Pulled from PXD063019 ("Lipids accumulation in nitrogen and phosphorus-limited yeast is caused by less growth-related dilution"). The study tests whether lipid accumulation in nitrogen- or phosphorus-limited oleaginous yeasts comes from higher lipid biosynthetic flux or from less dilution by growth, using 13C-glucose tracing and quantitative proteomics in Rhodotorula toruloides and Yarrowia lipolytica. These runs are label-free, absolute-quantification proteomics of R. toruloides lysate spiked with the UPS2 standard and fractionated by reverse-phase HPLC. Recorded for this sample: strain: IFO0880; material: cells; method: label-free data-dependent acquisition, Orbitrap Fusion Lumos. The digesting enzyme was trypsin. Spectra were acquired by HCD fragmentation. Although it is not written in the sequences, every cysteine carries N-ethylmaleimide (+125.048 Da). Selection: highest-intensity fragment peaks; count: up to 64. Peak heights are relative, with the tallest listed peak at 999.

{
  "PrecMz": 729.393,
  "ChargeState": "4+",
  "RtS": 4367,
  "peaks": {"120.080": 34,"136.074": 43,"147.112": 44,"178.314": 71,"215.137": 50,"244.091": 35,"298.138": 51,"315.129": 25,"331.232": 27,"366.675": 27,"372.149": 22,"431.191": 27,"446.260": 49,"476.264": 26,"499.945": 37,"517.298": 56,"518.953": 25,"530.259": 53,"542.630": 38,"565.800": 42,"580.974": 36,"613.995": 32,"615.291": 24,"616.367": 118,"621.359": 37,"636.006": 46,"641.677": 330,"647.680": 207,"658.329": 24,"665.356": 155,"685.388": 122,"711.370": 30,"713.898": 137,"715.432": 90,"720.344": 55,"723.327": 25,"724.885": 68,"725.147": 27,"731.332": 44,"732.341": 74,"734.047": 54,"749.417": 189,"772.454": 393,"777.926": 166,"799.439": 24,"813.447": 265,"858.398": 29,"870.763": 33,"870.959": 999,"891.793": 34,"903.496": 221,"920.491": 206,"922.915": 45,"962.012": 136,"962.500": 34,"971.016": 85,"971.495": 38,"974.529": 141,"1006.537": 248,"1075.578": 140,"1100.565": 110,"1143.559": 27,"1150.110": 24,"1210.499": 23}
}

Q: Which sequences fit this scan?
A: RYSQRPLIVQGAGAGADVTAMGVVADAIK
Conf.: high, 99%

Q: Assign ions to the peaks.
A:
136.074  Imm-Y
147.112  y1
244.091  internal-GAD
315.129  internal-AGAD
331.232  y3
446.260  y4
476.264  b13(3+)
499.945  b14(3+)
517.298  y5
518.953  b15(3+)
542.630  b16(3+)
580.974  b17(3+)
613.995  b18(3+)
616.367  y6
621.359  b10(2+)
647.680  b19(3+)
685.388  b12(2+)
713.898  b13(2+)
715.432  y7
724.885  prec-18(4+)
734.047  b22(3+)
749.417  b14(2+)
772.454  y8
777.926  b15(2+)
813.447  b16(2+)
870.959  b17(2+)
903.496  y9
920.491  b18(2+)
962.012  b19-18(2+)
962.500  b19-17(2+)
971.016  b19(2+)
974.529  y10
1006.537  b20(2+)
1075.578  y11
1100.565  b22(2+)
1150.110  b23(2+)

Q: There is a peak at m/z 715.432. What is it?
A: That's y7 at m/z 715.432, in other words the last 7 residues (VVADAIK), charge 1+.

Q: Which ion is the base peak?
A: m/z 870.959 = b17(2+); the first 17 residues (RYSQRPLIVQGAGAGAD), charge 2+.